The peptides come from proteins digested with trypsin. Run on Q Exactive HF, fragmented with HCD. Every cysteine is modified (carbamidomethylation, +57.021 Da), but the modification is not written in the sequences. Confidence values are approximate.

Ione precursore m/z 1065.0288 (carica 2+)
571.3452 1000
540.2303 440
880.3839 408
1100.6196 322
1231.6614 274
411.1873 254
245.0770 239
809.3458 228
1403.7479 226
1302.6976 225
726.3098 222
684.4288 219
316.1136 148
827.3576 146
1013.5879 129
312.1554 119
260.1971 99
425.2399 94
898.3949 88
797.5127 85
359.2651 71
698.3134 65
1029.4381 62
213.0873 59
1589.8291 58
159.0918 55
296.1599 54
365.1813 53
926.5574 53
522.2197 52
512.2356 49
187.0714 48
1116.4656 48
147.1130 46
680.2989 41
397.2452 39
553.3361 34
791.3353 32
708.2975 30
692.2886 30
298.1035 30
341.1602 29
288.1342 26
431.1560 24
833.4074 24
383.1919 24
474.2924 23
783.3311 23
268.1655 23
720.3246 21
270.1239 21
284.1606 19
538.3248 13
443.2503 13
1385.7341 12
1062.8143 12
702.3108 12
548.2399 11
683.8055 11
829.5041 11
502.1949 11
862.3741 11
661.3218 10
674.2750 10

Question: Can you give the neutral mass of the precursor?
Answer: Using (m/z − 1.00728) × 2, the mass is 2128.043 Da.

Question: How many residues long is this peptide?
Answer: Length: 19 residues.

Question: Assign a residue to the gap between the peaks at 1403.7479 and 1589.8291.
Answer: The interval measures 186.0812 and matches tryptophan (W), residue mass 186.0793.

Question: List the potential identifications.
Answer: [Gln->pyro-Glu]-QLADEWTAMSSELLPDVLK - 0.99

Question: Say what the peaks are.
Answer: [(147.11, "y1"), (159.09, "immonium W"), (187.07, "internal AD"), (213.09, "internal PD"), (245.08, "internal DE"), (260.20, "y2"), (268.17, "a3"), (270.12, "internal WT-H2O"), (288.13, "internal WT"), (296.16, "b3"), (298.10, "internal ADE-H2O"), (312.16, "internal PDV"), (316.11, "internal ADE"), (359.27, "y3"), (383.19, "a4"), (411.19, "b4"), (425.24, "internal LPDV"), (431.16, "internal DEW"), (443.25, "internal SELL"), (474.29, "y4"), (502.19, "internal ADEW"), (512.24, "a5"), (522.22, "b5-H2O"), (540.23, "b5"), (553.34, "y5-H2O"), (571.35, "y5"), (684.43, "y6"), (698.31, "a6"), (708.30, "b6-H2O"), (726.31, "b6"), (797.51, "y7"), (809.35, "b7-H2O"), (827.36, "b7"), (880.38, "b8-H2O"), (898.39, "b8"), (926.56, "y8"), (1013.59, "y9"), (1029.44, "b9"), (1100.62, "y10"), (1116.47, "b10"), (1231.66, "y11"), (1302.70, "y12"), (1385.73, "y13-H2O"), (1403.75, "y13"), (1589.83, "y14")]

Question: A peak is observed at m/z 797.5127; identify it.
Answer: Peak at m/z 797.5127, assigned y7: the last 7 residues (LLPDVLK), charge 1+.

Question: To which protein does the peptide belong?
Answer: Slr1800 protein (slr1800, P72814), residues 159 to 177.